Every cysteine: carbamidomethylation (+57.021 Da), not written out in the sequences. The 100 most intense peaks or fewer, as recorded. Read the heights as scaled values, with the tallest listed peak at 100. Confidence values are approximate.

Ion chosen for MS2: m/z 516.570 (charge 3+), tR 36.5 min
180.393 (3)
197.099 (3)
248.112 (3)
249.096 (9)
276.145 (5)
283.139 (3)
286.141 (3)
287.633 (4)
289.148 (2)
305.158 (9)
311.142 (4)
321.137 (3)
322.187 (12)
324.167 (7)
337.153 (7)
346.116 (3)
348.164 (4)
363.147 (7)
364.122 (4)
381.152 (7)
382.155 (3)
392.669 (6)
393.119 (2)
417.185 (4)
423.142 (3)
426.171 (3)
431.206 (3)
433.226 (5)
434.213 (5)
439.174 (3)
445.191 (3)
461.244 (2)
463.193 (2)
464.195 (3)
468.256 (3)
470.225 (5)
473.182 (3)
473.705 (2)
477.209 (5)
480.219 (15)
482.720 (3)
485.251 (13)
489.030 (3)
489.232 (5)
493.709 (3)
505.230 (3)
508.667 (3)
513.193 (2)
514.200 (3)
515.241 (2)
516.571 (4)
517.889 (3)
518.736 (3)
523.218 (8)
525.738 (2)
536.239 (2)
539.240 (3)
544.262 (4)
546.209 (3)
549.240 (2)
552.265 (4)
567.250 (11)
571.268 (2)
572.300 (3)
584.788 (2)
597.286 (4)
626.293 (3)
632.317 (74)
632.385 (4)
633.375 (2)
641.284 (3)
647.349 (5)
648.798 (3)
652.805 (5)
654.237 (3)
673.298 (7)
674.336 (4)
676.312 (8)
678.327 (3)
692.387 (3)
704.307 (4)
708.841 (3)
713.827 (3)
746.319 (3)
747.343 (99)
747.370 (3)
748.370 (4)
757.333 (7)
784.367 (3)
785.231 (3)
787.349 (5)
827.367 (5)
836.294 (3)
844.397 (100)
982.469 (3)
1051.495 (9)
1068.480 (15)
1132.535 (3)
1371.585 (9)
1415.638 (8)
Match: DQHVSHPDFYFR (very strong)
Mods: none
Calculated monoisotopic mass: 1546.6953 Da
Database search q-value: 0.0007
Fragment ions: y6 844.397; y5 747.343; y4 632.317; y8 1068.480; b4 480.219; y3 485.251; y2 322.187; b5 567.250; y2-NH3 305.158; b9-H2O++ 523.218; y11-NH3 1415.638; a6 676.312; b3 381.152; int. HVS 324.167; b7-NH3++ 392.669; y6-NH3 827.367; y10++ 652.805; b3-NH3 364.122; b6 704.307; precursor+++ 516.571; b3 M+1 382.155; y7-NH3++ 482.720; b5-H2O 549.240; b4-NH3 463.193; y8-H2O++ 525.738

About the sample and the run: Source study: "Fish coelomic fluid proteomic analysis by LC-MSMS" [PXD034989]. Digestion enzyme: trypsin. The mass spectrometer used for acquisition was timsTOF Pro.